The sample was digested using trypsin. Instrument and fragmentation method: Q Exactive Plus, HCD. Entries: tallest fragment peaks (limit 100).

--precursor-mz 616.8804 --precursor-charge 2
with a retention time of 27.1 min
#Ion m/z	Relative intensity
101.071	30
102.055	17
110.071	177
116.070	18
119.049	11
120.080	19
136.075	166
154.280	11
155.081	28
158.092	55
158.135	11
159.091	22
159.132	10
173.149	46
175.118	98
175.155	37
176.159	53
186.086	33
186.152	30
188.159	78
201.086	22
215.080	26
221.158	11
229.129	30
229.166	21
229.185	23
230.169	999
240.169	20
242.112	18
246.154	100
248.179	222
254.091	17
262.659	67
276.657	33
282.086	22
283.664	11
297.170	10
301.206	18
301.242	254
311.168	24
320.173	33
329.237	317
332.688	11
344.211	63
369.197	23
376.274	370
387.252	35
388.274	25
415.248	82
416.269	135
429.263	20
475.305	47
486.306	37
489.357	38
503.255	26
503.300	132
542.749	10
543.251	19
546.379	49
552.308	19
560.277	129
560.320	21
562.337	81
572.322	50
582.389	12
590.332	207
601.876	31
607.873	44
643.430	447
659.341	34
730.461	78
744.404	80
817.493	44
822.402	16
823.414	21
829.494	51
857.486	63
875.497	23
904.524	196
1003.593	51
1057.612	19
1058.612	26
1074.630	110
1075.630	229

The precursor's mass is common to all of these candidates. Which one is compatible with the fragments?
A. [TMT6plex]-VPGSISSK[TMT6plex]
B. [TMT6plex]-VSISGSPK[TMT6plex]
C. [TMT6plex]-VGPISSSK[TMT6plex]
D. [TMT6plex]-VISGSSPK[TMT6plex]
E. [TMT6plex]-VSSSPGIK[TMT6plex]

It is E, [TMT6plex]-VSSSPGIK[TMT6plex]. Tally of matched b and y ions: 4 for A, 6 for B, 4 for C, 4 for D and 13 for E.

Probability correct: 0.99
Matched peaks: 230.169 tag ion, 643.430 y4, 376.274 y1, 329.237 b1, 301.242 a1, 590.332 b4, 904.524 y7, 416.269 b2, 503.300 b3, 562.337 a4, 744.404 b6, 730.461 y5, 857.486 b7, 829.494 a7, 572.322 b4-H2O, 546.379 y3, 475.305 a3, 817.493 y6, 607.873 precursor-H2O++, 489.357 y2, 388.274 a2, 242.112 internal SPG